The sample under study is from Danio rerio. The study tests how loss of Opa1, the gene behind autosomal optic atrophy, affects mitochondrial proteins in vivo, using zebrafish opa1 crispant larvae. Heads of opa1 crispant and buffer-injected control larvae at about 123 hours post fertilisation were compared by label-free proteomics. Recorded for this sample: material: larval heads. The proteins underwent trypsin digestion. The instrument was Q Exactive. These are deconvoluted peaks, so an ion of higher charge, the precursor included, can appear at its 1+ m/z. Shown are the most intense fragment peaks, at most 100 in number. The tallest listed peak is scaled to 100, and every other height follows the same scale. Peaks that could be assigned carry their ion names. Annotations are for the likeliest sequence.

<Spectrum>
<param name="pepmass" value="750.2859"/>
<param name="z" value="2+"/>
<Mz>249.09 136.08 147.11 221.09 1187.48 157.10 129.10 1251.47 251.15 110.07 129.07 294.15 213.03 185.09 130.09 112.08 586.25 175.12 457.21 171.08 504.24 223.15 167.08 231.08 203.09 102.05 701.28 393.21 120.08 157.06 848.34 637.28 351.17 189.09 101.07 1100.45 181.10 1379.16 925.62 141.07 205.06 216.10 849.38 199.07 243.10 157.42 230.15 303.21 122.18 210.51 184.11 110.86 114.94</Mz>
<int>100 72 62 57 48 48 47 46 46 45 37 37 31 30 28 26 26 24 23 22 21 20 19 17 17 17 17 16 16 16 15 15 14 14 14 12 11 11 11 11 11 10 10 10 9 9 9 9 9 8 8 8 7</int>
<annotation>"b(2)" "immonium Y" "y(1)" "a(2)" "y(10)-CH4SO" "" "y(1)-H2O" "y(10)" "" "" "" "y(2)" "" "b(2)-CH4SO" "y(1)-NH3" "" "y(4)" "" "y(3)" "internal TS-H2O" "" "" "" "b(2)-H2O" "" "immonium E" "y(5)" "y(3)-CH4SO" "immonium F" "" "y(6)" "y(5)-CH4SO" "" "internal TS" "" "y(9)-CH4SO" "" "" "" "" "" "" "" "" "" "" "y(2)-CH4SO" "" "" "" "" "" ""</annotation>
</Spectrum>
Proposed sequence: M(ox)TSSDNFDEYM(ox)K
Conf.: 0.99
Modifications: oxidation on M1 and oxidation on M11 | Calculated monoisotopic mass: 1498.5592 Da | Intensity explained: 59% | Bonds covered: 7 of 11 | Source protein: Adipocyte fatty acid-binding protein (fabp4b, Q503X5) | Location: 11-22 | Stretches of unproven order: M1-T2, S3-N6